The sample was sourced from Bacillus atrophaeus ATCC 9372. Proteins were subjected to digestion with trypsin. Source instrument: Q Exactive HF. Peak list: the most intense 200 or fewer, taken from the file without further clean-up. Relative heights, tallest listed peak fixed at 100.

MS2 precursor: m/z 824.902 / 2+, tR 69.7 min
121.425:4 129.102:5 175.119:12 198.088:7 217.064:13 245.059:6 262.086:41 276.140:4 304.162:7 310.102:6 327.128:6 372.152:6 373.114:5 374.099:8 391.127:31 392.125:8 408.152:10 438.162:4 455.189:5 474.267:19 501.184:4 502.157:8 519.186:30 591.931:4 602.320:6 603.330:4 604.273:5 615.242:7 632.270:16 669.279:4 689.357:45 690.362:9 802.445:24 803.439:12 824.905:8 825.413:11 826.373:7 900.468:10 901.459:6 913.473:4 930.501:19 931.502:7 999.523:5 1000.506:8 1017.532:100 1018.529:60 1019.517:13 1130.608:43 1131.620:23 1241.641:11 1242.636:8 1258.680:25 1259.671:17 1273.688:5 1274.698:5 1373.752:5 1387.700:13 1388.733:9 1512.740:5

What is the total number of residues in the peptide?
It contains 14 residues.

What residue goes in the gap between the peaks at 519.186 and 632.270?
The step is 113.084; leucine or isoleucine (L/I) has residue mass 113.084 and matches it.

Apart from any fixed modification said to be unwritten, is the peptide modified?
Yes. Modification list: oxidation on M1.

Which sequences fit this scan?
M[+15.9949]NEQISQLSQGIER, confident, 99%

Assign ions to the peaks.
* 1017.532 = y9
* 1018.529 = y9 M+1
* 689.357 = y6
* 1130.608 = y10
* 262.086 = b2
* 391.127 = b3
* 519.186 = b4
* 1258.680 = y11
* 802.445 = y7
* 1131.620 = y10 M+1
* 474.267 = y4
* 930.501 = y8
* 632.270 = b5
* 175.119 = y1
* 825.413 = parent^2 M+1
* 1241.641 = y11-17
* 690.362 = y6 M+1
* 502.157 = b4-17
* 374.099 = b3-17
* 1000.506 = y9-17
* 1242.636 = y11-17 M+1
* 824.905 = parent^2
* 304.162 = y2
* 615.242 = b5-17
* 198.088 = b2-64
* 931.502 = y8 M+1
* 372.152 = internal NEQ
* 327.128 = b3-64
* 602.320 = y5
* 245.059 = b2-17
* 604.273 = a5
* 999.523 = y9-18
* 373.114 = b3-18
* 455.189 = b4-64
* 913.473 = y8-17

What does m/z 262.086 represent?
The peak at m/z 262.086 is assigned to b2, which represents the first 2 residues (MN), charge 1+.

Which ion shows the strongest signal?
The ion y9 accounts for m/z 1017.532: the last 9 residues (SQLSQGIER), charge 1+.

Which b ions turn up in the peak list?
b2, b3, b4 and b5.